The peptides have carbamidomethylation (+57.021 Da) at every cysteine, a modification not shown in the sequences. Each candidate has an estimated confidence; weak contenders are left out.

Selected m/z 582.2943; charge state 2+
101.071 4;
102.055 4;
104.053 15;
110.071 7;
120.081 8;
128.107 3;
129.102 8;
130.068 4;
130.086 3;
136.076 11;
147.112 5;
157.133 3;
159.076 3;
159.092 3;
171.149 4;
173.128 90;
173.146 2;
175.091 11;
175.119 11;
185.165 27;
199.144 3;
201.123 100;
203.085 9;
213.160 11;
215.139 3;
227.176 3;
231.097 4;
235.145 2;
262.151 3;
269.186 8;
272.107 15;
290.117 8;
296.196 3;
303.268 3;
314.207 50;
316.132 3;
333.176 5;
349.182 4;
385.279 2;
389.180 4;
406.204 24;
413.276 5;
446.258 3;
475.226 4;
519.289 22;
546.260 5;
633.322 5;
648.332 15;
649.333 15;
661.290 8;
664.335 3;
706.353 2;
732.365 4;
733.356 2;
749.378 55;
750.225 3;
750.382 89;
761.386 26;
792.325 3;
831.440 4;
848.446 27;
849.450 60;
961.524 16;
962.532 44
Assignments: [(147.112, "y1+"), (333.176, "y3+"), (446.258, "y4+"), (664.335, "y6+"), (761.386, "y7+"), (203.085, "b2+"), (290.117, "b3+"), (129.102, "y1-H2O+"), (130.086, "y1-NH3+"), (272.107, "b3-H2O+"), (175.091, "a2+"), (102.055, "E immonium"), (104.053, "M immonium")]
What it could be:
1. MASIPSMIGEK (prob. 90%)
PTMs: none | Error: +1.2 ppm | Bonds covered: 7 of 10 | Protein's organism: Homo sapiens | Neutral mass: 1162.574 Da | Order not fixed by the main ion series: M1-A2, S6-M7, G9-E10
Another precursor seems to contribute: SLLVTELGSSR, charge 2, m/z 581.33; its peaks: y1+ 175.119, b2+ 201.123, y2+ 262.151, b3+ 314.207, y3+ 349.182, y4+ 406.204, b4+ 413.276, y5+ 519.289, y6+ 648.332, y7+ 749.378, y8+ 848.446

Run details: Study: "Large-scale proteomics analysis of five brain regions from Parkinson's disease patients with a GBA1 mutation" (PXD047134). The biological material was derived from Homo sapiens. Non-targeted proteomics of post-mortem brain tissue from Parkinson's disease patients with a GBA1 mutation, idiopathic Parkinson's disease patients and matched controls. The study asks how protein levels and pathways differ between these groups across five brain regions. Sample conditions: material: brain tissue; clinical group: idiopathic Parkinson's disease. Proteolysis was carried out with trypsin. Mass spectrometer: Q Exactive HF. Fragmentation method: HCD.